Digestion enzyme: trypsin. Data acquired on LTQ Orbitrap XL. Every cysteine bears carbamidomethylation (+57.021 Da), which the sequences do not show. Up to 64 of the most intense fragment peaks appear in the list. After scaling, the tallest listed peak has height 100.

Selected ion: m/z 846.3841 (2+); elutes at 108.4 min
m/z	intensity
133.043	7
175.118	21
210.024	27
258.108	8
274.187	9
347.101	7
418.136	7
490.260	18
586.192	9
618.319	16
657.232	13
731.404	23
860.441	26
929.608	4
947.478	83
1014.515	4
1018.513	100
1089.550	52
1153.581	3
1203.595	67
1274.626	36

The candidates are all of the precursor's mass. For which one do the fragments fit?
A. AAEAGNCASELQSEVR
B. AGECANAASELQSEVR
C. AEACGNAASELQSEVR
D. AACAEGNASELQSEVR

B; AGECANAASELQSEVR. Matches (b and y ions) = 8 for A, 13 for B, 10 for C and 8 for D.

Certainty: high
Annotated peaks: {"1018.51": "y9", "947.48": "y8", "1203.60": "y11", "1089.55": "y10", "1274.63": "y12", "860.44": "y7", "731.40": "y6", "175.12": "y1", "490.26": "y4", "618.32": "y5", "657.23": "b7-NH3", "586.19": "b6-NH3", "274.19": "y2", "258.11": "b3", "133.04": "Imm-C(cam)", "418.14": "b4", "347.10": "internal GEC"}